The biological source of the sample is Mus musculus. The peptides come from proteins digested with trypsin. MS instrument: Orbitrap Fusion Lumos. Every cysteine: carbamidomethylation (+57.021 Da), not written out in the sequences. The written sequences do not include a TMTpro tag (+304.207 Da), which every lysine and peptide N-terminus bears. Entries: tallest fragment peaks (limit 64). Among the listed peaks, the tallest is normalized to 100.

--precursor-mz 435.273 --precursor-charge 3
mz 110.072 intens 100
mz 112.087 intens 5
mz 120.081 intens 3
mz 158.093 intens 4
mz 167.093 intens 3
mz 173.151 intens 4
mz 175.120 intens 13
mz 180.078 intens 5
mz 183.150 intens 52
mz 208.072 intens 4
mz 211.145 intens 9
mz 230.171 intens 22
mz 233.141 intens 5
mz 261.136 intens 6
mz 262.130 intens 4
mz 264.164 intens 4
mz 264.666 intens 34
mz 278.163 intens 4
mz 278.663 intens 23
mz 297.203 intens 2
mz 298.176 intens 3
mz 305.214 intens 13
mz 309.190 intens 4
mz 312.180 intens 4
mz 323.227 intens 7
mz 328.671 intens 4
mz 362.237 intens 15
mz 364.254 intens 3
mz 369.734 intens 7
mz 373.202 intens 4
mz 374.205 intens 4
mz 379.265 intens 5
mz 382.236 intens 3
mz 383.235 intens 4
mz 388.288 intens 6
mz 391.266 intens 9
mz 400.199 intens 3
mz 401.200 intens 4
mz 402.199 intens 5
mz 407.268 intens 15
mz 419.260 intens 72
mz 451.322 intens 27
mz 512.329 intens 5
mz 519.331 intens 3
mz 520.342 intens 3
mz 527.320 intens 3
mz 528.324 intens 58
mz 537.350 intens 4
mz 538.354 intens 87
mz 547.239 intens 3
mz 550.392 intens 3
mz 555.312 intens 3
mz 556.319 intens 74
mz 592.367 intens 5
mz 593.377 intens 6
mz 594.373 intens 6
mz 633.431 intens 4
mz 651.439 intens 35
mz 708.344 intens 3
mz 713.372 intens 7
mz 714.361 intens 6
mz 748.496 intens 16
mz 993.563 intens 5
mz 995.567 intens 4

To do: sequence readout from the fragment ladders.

The precursor m/z of 435.273 at charge 3+ translates to a neutral mass of 1302.797 Da.

y series from the C-terminal end, starting value H2O + H+ (19.018):
y1 451.322: +432.304 = K(+304.21)
y2 538.354: +87.032 = S
y3 651.439: +113.085 = L/I
y4 748.496: +97.057 = P
End of the y ladder to MH+: 555.31 = possibly H + N, after taking off the terminal +304.21 (order not shown)

Series: b; read from: N-terminus; start: a proton (1.007):
b1 362.237: +361.230 = G with the terminal +304.21
b2 419.260: +57.023 = G
b3 556.319: +137.059 = H

It matches GGHPLSK, which is 1302.791 Da by calculation. The masses do not tell L from I, so that choice is not read from the ladders.

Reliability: firm
Fragment assignments: {"451.322": "y1", "538.354": "y2", "651.439": "y3", "748.496": "y4", "362.237": "b1", "419.260": "b2", "556.319": "b3", "278.663": "b3(2+)", "520.342": "y2-H2O", "633.431": "y3-H2O", "391.266": "a2", "528.324": "a3", "183.150": "internal-PL-CO", "211.145": "internal-PL", "298.176": "internal-PLS", "110.072": "Imm-H", "305.214": "tag ion"}